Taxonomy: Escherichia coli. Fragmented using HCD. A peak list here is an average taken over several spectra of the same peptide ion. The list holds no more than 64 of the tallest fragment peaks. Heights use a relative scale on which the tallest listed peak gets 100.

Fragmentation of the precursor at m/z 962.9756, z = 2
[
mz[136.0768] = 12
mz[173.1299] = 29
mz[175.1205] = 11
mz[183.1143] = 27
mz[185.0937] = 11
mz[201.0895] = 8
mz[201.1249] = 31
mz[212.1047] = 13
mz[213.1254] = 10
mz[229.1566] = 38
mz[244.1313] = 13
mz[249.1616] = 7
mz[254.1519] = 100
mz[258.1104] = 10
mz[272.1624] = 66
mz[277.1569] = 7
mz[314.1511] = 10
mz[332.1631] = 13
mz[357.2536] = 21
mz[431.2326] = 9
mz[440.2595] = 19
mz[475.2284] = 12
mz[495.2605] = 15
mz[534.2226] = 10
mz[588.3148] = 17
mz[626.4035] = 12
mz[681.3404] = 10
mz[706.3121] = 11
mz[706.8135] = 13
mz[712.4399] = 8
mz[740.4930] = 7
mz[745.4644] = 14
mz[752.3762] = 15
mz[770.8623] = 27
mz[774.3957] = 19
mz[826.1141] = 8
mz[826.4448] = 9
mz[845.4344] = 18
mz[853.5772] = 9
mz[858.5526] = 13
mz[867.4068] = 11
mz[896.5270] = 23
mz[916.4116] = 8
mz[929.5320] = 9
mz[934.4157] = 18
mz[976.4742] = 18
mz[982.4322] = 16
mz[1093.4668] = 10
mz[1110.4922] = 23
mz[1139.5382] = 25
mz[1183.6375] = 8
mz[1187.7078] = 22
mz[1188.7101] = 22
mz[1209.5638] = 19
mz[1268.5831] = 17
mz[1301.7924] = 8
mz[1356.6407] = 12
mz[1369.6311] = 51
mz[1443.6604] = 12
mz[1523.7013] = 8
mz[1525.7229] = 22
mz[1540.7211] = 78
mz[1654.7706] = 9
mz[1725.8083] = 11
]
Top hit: LSALPSFVQDDAWSNFK
Assignment confidence: 99%
Alternative assignments: none
PTMs: none; Calculated mass: 1923.9367 Da; Intensity explained: 48%; Cleavages seen: 12 of 16
Assigned peaks:
* 495.2605 = y4
* 681.3404 = y5
* 752.3762 = y6
* 867.4068 = y7
* 982.4322 = y8
* 1110.4922 = y9
* 1209.5638 = y10
* 1356.6407 = y11
* 1443.6604 = y12
* 1540.7211 = y13
* 770.8623 = y13²⁺
* 201.1249 = b2
* 272.1624 = b3
* 277.1569 = y2-NH3
* 1093.4668 = y9-NH3
* 1523.7013 = y13-NH3
* 183.1143 = b2-H2O
* 254.1519 = b3-H2O
* 173.1299 = a2
* 185.0937 = int(PS)
* 314.1511 = int(PSF-H2O)
* 332.1631 = int(PSF)
* 431.2326 = int(PSFV)